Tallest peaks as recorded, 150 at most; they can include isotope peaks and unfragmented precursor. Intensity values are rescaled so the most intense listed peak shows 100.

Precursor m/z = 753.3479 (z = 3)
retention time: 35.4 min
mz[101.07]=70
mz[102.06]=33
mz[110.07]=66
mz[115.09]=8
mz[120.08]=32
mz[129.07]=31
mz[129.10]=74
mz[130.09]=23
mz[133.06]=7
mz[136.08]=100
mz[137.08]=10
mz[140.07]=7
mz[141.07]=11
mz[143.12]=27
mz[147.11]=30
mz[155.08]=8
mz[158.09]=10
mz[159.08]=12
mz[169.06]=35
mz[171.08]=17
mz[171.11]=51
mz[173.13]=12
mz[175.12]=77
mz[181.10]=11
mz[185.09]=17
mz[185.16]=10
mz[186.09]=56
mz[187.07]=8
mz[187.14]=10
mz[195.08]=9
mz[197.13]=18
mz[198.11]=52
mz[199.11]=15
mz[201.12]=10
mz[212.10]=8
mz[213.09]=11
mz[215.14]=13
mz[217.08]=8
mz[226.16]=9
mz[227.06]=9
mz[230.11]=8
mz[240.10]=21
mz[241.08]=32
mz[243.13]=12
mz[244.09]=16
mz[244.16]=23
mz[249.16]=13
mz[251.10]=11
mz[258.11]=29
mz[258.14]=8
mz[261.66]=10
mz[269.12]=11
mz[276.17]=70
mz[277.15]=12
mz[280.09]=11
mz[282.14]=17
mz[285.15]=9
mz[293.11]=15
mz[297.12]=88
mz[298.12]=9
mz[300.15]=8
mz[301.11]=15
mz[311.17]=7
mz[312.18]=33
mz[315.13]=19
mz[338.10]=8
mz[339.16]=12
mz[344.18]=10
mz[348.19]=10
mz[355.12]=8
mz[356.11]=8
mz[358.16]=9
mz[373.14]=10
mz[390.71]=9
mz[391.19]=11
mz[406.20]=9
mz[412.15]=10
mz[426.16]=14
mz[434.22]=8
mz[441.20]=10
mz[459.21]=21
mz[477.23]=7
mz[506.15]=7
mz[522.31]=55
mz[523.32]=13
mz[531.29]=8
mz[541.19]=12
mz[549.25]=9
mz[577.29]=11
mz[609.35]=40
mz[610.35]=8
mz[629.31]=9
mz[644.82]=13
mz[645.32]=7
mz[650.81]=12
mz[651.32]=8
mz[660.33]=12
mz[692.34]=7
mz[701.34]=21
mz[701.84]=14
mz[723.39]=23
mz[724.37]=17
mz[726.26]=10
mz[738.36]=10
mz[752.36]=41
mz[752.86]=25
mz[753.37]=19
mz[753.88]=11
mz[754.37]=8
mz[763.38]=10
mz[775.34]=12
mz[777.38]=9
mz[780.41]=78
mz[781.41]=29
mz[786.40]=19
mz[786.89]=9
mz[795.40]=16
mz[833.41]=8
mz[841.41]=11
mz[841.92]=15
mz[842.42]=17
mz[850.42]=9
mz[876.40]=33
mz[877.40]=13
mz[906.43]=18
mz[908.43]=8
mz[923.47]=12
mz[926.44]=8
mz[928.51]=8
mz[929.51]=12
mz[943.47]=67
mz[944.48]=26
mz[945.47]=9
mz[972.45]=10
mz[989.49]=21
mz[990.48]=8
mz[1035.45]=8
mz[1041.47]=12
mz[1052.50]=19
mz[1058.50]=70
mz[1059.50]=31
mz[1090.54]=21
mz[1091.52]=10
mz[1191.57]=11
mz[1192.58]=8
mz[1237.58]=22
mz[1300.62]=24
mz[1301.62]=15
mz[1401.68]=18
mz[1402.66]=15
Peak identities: y1 at 175.12, y2 at 312.18, y4 at 522.31, y4(2+) at 261.66, y5 at 609.35, y6 at 723.39, y7 at 780.41, y7(2+) at 390.71, y8 at 943.47, y9 at 1058.50, y10 at 1300.62, y10(2+) at 650.81, y11 at 1401.68, y11(2+) at 701.34, y13(2+) at 786.40, y14(2+) at 850.42, y16(2+) at 972.45, b2 at 187.07, b3 at 315.13, y1-17 at 158.09, y7-17 at 763.38, y8-17 at 926.44, y9-17 at 1041.47, y11-18(2+) at 692.34, y13-18(2+) at 777.38, y14-17(2+) at 841.92, b2-18 at 169.06, b3-18 at 297.12, b4-18 at 426.16, b5-18 at 541.19, b7-18 at 726.26, a1 at 102.06, a2 at 159.08, internal-GL-28 at 143.12, internal-GL at 171.11, internal-SP at 185.09, internal-GQ at 186.09, internal-LT-28 at 187.14, internal-LT-18 at 197.13, internal-LT at 215.14, internal-QE-28 at 230.11, internal-QE-18 at 240.10, internal-DQ at 244.09, internal-QE at 258.11, internal-DQG at 301.11, internal-TK(+114.03) at 344.18, internal-QED-18 at 355.12, internal-K(+114.03)D at 358.16, internal-QED at 373.14, internal-TK(+114.03)D-18 at 441.20, internal-TK(+114.03)D at 459.21, imm Q at 101.07, imm H at 110.07, imm Y at 136.08, imm Y isotope at 137.08, b3-18 isotope at 298.12, y4 isotope at 523.32, y5 isotope at 610.35, y10(2+) isotope at 651.32, y11(2+) isotope at 701.84, y7 isotope at 781.41, y13(2+) isotope at 786.89, y14-17(2+) isotope at 842.42, y8 isotope at 944.48, y8 2nd isotope at 945.47, y9 isotope at 1059.50, y10 isotope at 1301.62
Plausible peptides:
#1 EGQEDQGLTK(+114.03)DYGNSPLHR 90%
Precursor error: -1.3 ppm
Bond coverage: 14 of 18
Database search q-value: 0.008
Taxon: Homo sapiens
Order taken from the database: E1-G2, E4-D5, G7-L8, P16-L17

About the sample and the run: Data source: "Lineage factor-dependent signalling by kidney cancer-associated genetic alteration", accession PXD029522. Sample from Homo sapiens. Sample details: material: cells; health: clear cell renal cell carcinoma; treatment: anti-PAX8 pull-down. Proteolysis: trypsin. Acquisition: HCD on Q Exactive.